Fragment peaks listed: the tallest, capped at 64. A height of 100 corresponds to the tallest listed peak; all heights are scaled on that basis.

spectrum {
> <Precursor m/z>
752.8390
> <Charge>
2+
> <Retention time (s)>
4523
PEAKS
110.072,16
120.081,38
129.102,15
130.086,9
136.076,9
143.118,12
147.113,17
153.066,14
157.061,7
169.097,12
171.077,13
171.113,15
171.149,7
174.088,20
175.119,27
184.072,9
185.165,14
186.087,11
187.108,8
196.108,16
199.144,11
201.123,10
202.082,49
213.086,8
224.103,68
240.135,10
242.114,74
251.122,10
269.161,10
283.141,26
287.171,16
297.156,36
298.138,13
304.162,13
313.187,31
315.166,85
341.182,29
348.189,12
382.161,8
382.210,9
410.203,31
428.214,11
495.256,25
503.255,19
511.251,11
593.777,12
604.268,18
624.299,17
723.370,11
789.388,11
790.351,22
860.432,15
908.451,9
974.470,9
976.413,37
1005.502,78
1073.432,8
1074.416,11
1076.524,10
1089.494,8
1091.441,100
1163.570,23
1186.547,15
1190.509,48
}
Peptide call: NSLVN[Deamidated]GEWGNEER - 0.99
Elemental formula: C62H93N19O25
Calculated mass: 1503.6590 Da
Error: +3.0 ppm
Protein's organism: Caenorhabditis elegans
Precursor neutral mass: 1503.663 Da
Fragment ions: {"174.09": "a(2)", "175.12": "y(1)", "184.07": "b(2)-H2O", "202.08": "b(2)", "287.17": "a(3)", "297.16": "b(3)-H2O", "298.14": "b(3)-NH3", "304.16": "y(2)", "315.17": "b(3)", "511.25": "b(5)-H2O", "604.27": "y(5)", "790.35": "y(6)", "976.41": "y(8)", "1073.43": "y(9)-H2O", "1074.42": "y(9)-NH3", "1091.44": "y(9)", "1190.51": "y(10)"}

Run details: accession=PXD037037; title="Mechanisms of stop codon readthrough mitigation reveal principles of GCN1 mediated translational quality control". Organisms in this study: Caenorhabditis elegans and Homo sapiens. The peptides result from digestion with trypsin. Fragmentation by HCD; spectra measured on Q Exactive HF.